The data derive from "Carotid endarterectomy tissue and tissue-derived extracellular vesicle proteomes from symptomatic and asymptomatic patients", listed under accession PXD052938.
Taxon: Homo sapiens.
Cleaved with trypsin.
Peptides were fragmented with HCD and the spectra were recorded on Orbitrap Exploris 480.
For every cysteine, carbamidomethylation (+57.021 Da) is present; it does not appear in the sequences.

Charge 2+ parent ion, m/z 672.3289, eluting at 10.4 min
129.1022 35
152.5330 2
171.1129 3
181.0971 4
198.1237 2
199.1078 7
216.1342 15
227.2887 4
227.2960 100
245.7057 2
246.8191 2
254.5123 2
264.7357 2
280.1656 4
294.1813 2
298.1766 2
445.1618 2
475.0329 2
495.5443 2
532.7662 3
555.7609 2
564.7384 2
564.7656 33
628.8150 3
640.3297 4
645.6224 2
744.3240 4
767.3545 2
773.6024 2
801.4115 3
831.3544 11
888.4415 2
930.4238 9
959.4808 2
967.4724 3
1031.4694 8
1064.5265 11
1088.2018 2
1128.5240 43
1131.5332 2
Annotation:
ion	m/z
y2+ +FK	294.18
y6+	744.32
y7+ +S	831.35
y8+ +V	930.42
y9+ +T	1031.47
y10+ +P	1128.52
y10++	564.77
y11++ +K	628.82
b2+ +SK	216.13
y1-H2O+	129.10
y7-CH4SO+	767.35
y9-CH4SO+	967.47
y10-CH4SO+	1064.53
y10-CH4SO++	532.77
y10-H2O++	555.76
b2-H2O+	198.12
b2-NH3+	199.11
parent-CH4SO++	640.33
int PTV-H2O	280.17
int PTV	298.18
Best hit: SKPTVSSSM(+15.99)EFK
Assignment confidence: very strong
PTMs: oxidation on M9; Chemical formula: C57H94N14O21S; Calculated mass: 1342.6439 Da; Precursor error: -0.5 ppm; Explained intensity: 59%; Protein: Apolipoprotein B-100 (APOB, P04114); Location: 3450-3461; Order not fixed by the main ion series: S7-E10, F11-K12